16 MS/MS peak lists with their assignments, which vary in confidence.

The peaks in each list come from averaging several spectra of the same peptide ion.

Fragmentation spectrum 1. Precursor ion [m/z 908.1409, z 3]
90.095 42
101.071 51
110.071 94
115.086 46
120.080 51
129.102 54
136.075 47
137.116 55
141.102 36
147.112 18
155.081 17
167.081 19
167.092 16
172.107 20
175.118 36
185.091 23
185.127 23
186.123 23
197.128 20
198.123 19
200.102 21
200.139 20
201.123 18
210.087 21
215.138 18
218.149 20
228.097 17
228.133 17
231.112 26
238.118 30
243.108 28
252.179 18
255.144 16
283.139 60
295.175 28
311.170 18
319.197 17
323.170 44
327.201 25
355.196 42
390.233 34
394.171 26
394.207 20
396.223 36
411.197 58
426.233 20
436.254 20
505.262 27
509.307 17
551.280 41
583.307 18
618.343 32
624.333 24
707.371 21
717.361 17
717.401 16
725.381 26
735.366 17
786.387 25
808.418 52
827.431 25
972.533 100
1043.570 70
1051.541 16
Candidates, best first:
- MAQILDTT(+57.02)PQPAQNIAPSAVIDATAK, 0.90
Taxon: Escherichia coli
Peak annotations: 147.112 -> y1 +K, 218.149 -> y2 +A, 319.197 -> y3 +T, 390.233 -> y4 +A, 505.262 -> y5 +D, 618.343 -> y6 +I, 972.533 -> y10, 1043.570 -> y11 +A, 129.102 -> y1-H2O, 200.139 -> y2-H2O, 201.123 -> y2-NH3, 101.071 -> immonium Q

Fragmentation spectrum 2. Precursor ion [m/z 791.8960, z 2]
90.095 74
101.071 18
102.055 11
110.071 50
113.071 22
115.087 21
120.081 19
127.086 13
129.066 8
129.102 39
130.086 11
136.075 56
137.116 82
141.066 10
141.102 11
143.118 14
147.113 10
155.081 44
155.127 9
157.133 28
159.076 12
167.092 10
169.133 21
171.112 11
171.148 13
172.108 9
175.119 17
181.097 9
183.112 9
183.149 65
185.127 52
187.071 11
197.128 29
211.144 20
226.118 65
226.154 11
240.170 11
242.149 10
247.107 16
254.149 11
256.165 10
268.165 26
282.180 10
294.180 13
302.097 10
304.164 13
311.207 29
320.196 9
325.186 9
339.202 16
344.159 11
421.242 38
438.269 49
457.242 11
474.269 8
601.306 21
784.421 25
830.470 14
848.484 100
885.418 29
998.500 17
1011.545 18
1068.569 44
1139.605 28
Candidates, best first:
- ALEGDVLGSYQHGAR(+10.01), 0.90
Taxon: Escherichia coli
Peak annotations: 256.165 -> y2 +AR(+10.01), 885.418 -> y8, 998.500 -> y9 +L, 185.127 -> b2 +AL, 157.133 -> a2, 101.071 -> immonium Q, 102.055 -> immonium E, 110.071 -> immonium H, 136.075 -> immonium Y

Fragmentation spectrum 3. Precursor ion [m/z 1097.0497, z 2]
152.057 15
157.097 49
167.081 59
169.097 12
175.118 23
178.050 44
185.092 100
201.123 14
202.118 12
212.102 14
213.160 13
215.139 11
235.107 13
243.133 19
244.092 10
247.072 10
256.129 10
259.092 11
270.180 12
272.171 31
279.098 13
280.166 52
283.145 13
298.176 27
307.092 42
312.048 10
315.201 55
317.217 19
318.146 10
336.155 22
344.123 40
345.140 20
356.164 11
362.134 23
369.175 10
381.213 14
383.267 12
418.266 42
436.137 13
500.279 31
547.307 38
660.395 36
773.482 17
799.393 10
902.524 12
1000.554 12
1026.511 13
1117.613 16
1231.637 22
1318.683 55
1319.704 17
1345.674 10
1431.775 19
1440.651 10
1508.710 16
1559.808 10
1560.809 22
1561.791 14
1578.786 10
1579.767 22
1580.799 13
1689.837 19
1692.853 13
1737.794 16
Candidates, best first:
- (+14.02)-AAPSYEELSNSQELLETGIK, 0.99
Taxon: Escherichia coli
Peak annotations: 317.217 -> y3 +GIK, 418.266 -> y4 +T, 547.307 -> y5 +E, 660.395 -> y6 +L, 773.482 -> y7 +L, 902.524 -> y8 +E, 1117.613 -> y10 +SQ, 1231.637 -> y11 +N, 1318.683 -> y12 +S, 1431.775 -> y13 +L, 1560.809 -> y14 +E, 1689.837 -> y15 +E, 157.097 -> b2 +(+14.02)-AA, 256.129 -> int. APS, 345.140 -> int. SQE, 1319.704 -> y12 iso1, 1561.791 -> y14 iso1

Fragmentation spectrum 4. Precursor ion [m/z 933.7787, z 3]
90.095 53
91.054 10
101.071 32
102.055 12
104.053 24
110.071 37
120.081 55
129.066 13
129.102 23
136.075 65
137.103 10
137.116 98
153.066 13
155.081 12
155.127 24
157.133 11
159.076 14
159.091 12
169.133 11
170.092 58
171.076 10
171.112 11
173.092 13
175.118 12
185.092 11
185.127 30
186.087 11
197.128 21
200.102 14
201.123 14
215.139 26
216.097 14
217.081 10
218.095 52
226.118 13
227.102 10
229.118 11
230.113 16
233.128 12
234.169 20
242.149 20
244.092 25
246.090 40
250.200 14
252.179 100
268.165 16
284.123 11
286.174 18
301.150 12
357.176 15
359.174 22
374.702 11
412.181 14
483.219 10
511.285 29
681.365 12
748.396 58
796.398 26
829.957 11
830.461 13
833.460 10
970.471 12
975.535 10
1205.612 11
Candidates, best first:
- TDTFLFHYNFPPYSVGETGMVGSPK(+8.01), 0.60
Peak annotations: 155.127 -> y1 +K(+8.01), 252.179 -> y2 +P, 970.471 -> y10, 217.081 -> b2 +TD, 137.116 -> y1-H2O, 234.169 -> y2-H2O, 748.396 -> y15-H2O^2, 359.174 -> int. NFP, 102.055 -> immonium E, 104.053 -> immonium M, 110.071 -> immonium H, 120.081 -> immonium F, 136.075 -> immonium Y

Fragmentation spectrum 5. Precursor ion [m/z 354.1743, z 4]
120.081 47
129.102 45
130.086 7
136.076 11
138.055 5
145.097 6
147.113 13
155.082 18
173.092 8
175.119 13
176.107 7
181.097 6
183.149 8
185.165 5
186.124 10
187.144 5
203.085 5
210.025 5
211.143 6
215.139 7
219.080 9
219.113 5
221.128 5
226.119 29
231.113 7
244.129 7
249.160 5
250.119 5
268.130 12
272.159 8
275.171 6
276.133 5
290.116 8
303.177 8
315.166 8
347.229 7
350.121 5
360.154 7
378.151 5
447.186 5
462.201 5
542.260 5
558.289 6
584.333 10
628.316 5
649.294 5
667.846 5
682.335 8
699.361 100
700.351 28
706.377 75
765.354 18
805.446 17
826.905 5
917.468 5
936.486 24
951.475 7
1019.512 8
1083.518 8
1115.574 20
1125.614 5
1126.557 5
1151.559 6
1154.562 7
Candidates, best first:
- ATAAM(+15.99)M(+15.99)VPFDSIK, 0.99
Taxon: Escherichia coli
Peak annotations: 147.113 -> y1 +K, 347.229 -> y3 +SI, 706.377 -> y6 +PFD, 805.446 -> y7 +V, 173.092 -> b2 +AT, 244.129 -> b3 +A, 315.166 -> b4 +A, 462.201 -> b5 +M(+15.99), 129.102 -> y1-H2O, 130.086 -> y1-NH3, 155.082 -> b2-H2O, 226.119 -> b3-H2O, 145.097 -> a2, 290.116 -> int. AAM(+15.99), 360.154 -> int. PFD, 447.186 -> int. PFDS, 120.081 -> immonium F

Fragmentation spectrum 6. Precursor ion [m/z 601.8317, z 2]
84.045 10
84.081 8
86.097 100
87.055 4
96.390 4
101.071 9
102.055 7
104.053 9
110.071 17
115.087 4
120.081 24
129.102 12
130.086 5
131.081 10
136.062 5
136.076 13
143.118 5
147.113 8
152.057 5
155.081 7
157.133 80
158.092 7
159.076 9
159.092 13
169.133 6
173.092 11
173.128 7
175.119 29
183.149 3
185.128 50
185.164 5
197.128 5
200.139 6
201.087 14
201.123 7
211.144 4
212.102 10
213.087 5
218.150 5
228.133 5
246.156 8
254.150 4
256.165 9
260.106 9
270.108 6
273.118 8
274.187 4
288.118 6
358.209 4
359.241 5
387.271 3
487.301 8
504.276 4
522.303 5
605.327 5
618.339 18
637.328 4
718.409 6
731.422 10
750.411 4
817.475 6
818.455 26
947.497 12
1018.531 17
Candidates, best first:
- ALAD(+14.02)SLMQLAR, 0.99
Taxon: Escherichia coli
Peak annotations: 175.119 -> y1 +R, 246.156 -> y2 +A, 359.241 -> y3 +L, 487.301 -> y4 +Q, 618.339 -> y5 +M, 731.422 -> y6 +L, 818.455 -> y7 +S, 947.497 -> y8 +D(+14.02), 1018.531 -> y9 +A, 185.128 -> b2 +AL, 256.165 -> b3 +A, 158.092 -> y1-NH3, 157.133 -> a2, 173.092 -> int. AD(+14.02)-CO, 173.128 -> int. SL-CO, 201.087 -> int. AD(+14.02), 201.123 -> int. SL, 260.106 -> int. MQ, 270.108 -> int. AD(+14.02)S-H2O, 288.118 -> int. AD(+14.02)S, 84.045 -> immonium Q-NH3, 86.097 -> immonium L/I, 101.071 -> immonium Q, 104.053 -> immonium M

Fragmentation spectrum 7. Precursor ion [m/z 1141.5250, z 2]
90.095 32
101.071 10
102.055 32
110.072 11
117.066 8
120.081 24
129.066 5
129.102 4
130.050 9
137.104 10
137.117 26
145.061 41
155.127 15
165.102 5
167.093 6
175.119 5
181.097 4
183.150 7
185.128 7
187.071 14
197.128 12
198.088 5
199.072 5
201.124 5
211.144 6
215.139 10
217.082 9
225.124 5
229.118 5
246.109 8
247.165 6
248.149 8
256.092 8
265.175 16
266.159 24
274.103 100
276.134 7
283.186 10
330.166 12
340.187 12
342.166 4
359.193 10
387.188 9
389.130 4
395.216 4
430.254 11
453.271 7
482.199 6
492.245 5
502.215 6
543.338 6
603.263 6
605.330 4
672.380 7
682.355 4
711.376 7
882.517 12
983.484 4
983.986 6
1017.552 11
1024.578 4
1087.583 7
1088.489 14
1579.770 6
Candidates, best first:
- SGEIDMTNNS(+114.04)MPIELFQK(+114.04), 0.60
Peak annotations: 145.061 -> b2 +SG, 274.103 -> b3 +E, 387.188 -> b4 +I, 502.215 -> b5 +D, 256.092 -> b3-H2O, 117.066 -> a2, 246.109 -> a3, 359.193 -> a4, 340.187 -> int. PIE, 453.271 -> int. PIEL, 101.071 -> immonium Q, 102.055 -> immonium E, 120.081 -> immonium F

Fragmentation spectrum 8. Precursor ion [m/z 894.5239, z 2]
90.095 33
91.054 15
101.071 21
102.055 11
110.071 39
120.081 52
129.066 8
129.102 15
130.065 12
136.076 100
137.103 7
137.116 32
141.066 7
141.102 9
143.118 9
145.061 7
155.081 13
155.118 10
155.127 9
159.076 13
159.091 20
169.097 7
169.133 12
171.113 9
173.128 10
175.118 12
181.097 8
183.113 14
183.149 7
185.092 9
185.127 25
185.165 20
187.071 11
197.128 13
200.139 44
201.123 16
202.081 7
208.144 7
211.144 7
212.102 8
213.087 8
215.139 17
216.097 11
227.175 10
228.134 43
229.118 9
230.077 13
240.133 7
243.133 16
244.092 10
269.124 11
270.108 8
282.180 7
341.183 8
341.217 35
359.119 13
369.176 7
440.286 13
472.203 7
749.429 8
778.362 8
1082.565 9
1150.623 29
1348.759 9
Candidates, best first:
- NILVVVPSHVFGEVLR(+10.01), 0.90
Taxon: Escherichia coli
Peak annotations: 185.127 -> y1 +R(+10.01), 1150.623 -> y10, 1348.759 -> y12 +VV, 228.134 -> b2 +NI, 341.217 -> b3 +L, 440.286 -> b4 +V, 200.139 -> a2, 102.055 -> immonium E, 110.071 -> immonium H, 120.081 -> immonium F

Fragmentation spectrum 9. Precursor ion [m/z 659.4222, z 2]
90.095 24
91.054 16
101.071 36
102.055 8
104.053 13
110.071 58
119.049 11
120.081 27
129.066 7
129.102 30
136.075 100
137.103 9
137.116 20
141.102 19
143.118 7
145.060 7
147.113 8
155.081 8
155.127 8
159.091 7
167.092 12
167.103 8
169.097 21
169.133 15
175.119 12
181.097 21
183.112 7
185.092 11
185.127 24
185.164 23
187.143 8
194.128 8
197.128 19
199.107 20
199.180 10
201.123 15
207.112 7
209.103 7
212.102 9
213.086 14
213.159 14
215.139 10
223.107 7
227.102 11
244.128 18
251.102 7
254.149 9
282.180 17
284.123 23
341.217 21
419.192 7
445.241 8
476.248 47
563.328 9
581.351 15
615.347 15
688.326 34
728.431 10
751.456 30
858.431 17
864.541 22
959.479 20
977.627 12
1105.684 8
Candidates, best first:
- VLQLLGLPYR(+10.01)K(+8.01), 0.99
Taxon: Escherichia coli
Peak annotations: 155.127 -> y1 +K(+8.01), 581.351 -> y4 +PYR(+10.01), 751.456 -> y6 +GL, 864.541 -> y7 +L, 977.627 -> y8 +L, 1105.684 -> y9 +Q, 213.159 -> b2 +VL, 341.217 -> b3 +Q, 137.116 -> y1-H2O, 185.164 -> a2, 101.071 -> immonium Q, 136.075 -> immonium Y

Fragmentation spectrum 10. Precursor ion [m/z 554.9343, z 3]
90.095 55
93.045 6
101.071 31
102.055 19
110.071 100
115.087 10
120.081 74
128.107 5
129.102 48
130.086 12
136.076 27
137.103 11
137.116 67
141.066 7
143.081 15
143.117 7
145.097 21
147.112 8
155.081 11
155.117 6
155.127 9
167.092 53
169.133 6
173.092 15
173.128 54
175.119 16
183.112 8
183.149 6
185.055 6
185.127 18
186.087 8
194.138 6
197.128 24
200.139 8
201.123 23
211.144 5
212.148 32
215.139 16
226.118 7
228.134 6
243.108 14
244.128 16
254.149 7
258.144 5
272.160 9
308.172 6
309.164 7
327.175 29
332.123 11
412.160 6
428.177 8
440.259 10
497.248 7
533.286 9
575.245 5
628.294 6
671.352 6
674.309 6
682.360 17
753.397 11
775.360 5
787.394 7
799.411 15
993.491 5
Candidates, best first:
- TVAAM(+15.99)SDFAAGANIDGK(+8.01), 0.99
Taxon: Escherichia coli
Peak annotations: 155.127 -> y1 +K(+8.01), 212.148 -> y2 +G, 327.175 -> y3 +D, 440.259 -> y4 +I, 682.360 -> y7 +GAN, 753.397 -> y8 +A, 201.123 -> b2 +TV, 272.160 -> b3 +A, 137.116 -> y1-H2O, 194.138 -> y2-H2O, 309.164 -> y3-H2O, 183.112 -> b2-H2O, 254.149 -> b3-H2O, 628.294 -> b7-CH4SO, 775.360 -> b8-CH4SO, 173.128 -> a2, 243.108 -> int. GAN, 120.081 -> immonium F

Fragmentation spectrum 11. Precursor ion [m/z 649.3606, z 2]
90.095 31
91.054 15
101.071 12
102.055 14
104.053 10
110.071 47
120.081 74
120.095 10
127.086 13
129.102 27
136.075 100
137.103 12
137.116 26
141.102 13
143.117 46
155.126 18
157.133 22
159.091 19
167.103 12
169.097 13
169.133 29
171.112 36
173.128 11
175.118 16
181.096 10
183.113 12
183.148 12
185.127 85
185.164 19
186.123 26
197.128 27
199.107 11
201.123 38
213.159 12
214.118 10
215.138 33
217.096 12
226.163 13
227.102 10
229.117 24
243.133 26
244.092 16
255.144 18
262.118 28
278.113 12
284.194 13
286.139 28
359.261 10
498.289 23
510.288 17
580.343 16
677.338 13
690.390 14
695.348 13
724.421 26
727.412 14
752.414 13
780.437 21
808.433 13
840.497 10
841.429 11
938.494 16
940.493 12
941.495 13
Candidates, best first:
- LAASDLGFALGPR(+10.01), 0.90
Taxon: Escherichia coli
Peak annotations: 727.412 -> y7, 840.497 -> y8 +L, 185.127 -> b2 +LA, 938.494 -> y9-NH3, 941.495 -> b10-H2O, 157.133 -> a2, 120.081 -> immonium F

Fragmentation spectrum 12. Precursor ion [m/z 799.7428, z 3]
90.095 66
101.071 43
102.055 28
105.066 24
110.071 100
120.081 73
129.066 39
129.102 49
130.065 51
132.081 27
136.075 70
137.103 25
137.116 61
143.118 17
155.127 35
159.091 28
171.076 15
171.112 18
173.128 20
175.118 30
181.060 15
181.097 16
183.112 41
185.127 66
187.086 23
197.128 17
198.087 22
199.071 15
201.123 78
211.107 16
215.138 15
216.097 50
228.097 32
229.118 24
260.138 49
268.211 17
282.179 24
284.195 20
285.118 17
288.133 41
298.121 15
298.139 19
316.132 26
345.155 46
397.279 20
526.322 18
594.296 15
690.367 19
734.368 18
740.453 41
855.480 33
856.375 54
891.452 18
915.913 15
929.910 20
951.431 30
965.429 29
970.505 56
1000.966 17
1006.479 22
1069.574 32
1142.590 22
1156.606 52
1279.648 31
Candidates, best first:
- TWGVPMSLFVHK(+8.01)DTEELHPR(+10.01), 0.90
Taxon: Escherichia coli
Peak annotations: 185.127 -> y1 +R(+10.01), 282.179 -> y2 +P, 891.452 -> y7, 1006.479 -> y8 +D, 1142.590 -> y9 +K(+8.01), 1279.648 -> y10 +H, 288.133 -> b2 +TW, 345.155 -> b3 +G, 260.138 -> a2, 298.121 -> int. PMS-H2O, 316.132 -> int. PMS, 102.055 -> immonium E, 110.071 -> immonium H, 120.081 -> immonium F, 159.091 -> immonium W

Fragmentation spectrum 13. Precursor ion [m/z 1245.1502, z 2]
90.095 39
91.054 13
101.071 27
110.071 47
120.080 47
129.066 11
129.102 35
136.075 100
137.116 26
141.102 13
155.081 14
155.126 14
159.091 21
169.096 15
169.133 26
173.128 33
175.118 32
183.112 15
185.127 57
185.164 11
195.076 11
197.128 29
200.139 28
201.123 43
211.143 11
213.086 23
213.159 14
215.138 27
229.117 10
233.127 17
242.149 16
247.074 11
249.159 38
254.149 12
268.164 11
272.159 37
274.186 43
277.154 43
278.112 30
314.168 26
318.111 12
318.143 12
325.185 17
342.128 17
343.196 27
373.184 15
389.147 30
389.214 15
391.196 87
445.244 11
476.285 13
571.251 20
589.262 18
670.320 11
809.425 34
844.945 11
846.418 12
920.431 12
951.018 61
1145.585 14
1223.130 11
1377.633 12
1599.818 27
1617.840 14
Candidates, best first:
- TVAAMDVLAPGIGEIIGGSQR(+10.01)EER(+10.01), 0.90
Taxon: Escherichia coli
Peak annotations: 185.127 -> y1 +R(+10.01), 314.168 -> y2 +E, 1617.840 -> y15, 809.425 -> y15^2, 844.945 -> y16^2 +A, 951.018 -> y18^2 +VL, 201.123 -> b2 +TV, 272.159 -> b3 +A, 343.196 -> b4 +A, 589.262 -> b6 +MD, 1599.818 -> y15-H2O, 183.112 -> b2-H2O, 254.149 -> b3-H2O, 325.185 -> b4-H2O, 571.251 -> b6-H2O, 670.320 -> b7-H2O, 173.128 -> a2, 242.149 -> int. VAA, 268.164 -> int. PGI, 318.111 -> int. AMD, 373.184 -> int. VAAM, 389.147 -> int. AAMD, 101.071 -> immonium Q

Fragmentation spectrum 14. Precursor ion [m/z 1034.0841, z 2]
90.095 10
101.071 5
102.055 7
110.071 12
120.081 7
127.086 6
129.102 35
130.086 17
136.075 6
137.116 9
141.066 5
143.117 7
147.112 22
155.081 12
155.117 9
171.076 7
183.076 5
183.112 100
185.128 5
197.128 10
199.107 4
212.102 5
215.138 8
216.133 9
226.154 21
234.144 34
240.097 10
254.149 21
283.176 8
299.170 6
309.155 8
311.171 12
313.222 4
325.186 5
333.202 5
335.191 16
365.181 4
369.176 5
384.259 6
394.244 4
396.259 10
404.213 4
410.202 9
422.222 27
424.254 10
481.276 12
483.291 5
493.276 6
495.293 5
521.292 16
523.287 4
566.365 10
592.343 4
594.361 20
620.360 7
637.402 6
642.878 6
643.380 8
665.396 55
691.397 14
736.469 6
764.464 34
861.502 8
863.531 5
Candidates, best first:
- K(+8.01)DELPKVM(+15.99)AGLGIAVVSTSK, 0.90
Taxon: Escherichia coli
Peak annotations: 147.112 -> y1 +K, 234.144 -> y2 +S, 335.191 -> y3 +T, 422.222 -> y4 +S, 521.292 -> y5 +V, 620.360 -> y6 +V, 691.397 -> y7 +A, 861.502 -> y9 +GI, 129.102 -> y1-H2O, 130.086 -> y1-NH3, 216.133 -> y2-H2O, 404.213 -> y4-H2O, 299.170 -> int. AGLG, 102.055 -> immonium E

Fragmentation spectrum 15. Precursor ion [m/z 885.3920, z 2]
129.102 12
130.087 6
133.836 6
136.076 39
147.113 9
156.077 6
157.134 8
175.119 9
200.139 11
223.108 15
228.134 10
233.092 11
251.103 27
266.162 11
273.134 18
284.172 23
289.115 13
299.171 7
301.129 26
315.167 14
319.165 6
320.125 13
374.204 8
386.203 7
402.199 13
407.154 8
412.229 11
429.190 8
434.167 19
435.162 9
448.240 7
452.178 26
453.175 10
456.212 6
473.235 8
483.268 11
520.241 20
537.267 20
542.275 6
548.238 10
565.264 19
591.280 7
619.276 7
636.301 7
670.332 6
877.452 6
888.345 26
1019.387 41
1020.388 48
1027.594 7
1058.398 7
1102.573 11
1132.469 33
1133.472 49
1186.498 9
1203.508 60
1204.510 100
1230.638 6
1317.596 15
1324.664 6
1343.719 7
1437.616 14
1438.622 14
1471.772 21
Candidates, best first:
- YSSNIALMCGSGCAGAHK, 0.90
Taxon: Escherichia coli
Peak annotations: 147.113 -> y1 +K, 284.172 -> y2 +H, 412.229 -> y4 +GA, 483.268 -> y5 +A, 251.103 -> b2 +YS, 452.178 -> b4 +SN, 565.264 -> b5 +I, 636.301 -> b6 +A, 129.102 -> y1-H2O, 130.087 -> y1-NH3, 266.162 -> y2-H2O, 233.092 -> b2-H2O, 320.125 -> b3-H2O, 434.167 -> b4-H2O, 548.238 -> b5-NH3, 619.276 -> b6-NH3, 223.108 -> a2, 537.267 -> a5, 289.115 -> int. SSN, 299.171 -> int. NIA, 315.167 -> int. SNI, 386.203 -> int. SNIA, 402.199 -> int. SSNI, 136.076 -> immonium Y, 453.175 -> b4 iso1

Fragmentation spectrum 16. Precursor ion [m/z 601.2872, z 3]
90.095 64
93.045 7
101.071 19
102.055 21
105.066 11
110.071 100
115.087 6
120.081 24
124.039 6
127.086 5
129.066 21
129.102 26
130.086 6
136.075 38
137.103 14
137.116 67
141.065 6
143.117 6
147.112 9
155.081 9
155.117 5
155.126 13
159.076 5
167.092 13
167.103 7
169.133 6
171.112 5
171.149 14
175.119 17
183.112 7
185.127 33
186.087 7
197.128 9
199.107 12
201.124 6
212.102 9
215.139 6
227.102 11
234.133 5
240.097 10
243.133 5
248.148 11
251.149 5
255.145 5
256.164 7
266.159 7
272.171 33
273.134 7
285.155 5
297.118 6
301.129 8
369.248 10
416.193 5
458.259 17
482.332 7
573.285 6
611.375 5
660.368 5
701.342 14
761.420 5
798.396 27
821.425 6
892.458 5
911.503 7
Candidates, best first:
- EQGFYEK(+8.01)NPGADTATR(+10.01), 0.90
Taxon: Escherichia coli
Peak annotations: 185.127 -> y1 +R(+10.01), 458.259 -> y4 +TAT, 573.285 -> y5 +D, 701.342 -> y7 +GA, 798.396 -> y8 +P, 240.097 -> b2-H2O, 297.118 -> b3-H2O, 102.055 -> a1, 101.071 -> immonium Q, 120.081 -> immonium F, 136.075 -> immonium Y

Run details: Material from Escherichia coli was analysed. Peptides were fragmented with HCD.